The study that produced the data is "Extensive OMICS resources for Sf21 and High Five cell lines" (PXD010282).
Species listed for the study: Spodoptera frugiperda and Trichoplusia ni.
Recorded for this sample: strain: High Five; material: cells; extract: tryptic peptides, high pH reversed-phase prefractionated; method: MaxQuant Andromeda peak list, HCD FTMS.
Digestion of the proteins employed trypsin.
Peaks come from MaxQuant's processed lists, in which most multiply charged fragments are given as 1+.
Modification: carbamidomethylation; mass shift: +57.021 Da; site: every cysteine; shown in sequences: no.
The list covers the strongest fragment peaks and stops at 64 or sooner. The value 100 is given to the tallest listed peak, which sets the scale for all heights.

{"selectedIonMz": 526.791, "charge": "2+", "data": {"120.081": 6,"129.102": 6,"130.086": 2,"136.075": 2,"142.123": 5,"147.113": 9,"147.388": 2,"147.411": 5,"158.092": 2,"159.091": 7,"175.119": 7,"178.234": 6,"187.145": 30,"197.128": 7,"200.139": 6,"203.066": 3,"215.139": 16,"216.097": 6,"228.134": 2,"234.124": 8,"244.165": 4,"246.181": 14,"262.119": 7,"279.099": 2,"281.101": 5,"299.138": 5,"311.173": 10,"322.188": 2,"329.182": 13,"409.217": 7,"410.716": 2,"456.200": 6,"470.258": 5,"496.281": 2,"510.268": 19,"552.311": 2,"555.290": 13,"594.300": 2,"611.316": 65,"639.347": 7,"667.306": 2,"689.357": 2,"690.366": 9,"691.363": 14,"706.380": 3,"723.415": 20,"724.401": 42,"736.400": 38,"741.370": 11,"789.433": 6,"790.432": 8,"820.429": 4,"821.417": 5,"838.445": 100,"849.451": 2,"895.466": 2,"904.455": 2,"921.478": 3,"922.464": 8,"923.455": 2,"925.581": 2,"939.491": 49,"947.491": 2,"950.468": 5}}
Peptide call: ITNLTTSFR (99%)
Calculated mass: 1051.5662 Da
From protein: EH domain-binding protein 1 (LOC113505705, A0A7E5WVJ8)
Precursor neutral mass: 1051.567 Da
Residues the ladder does not order: none
Fragment annotation: 120.08 [immonium F]; 158.09 [y1-NH3]; 175.12 [y1]; 187.15 [a2]; 197.13 [b2-H2O]; 200.14 [int(NL-CO)]; 215.14 [b2]; 216.10 [int(TN)]; 228.13 [int(NL)]; 311.17 [b3-H2O]; 322.19 [y2]; 329.18 [b3]; 409.22 [y3]; 410.72 [y7-H2O++]; 510.27 [y4]; 611.32 [y5]; 706.38 [y6-H2O]; 724.40 [y6]; 820.43 [y7-H2O]; 821.42 [y7-NH3]; 838.45 [y7]; 921.48 [y8-H2O]; 922.46 [y8-NH3]; 939.49 [y8]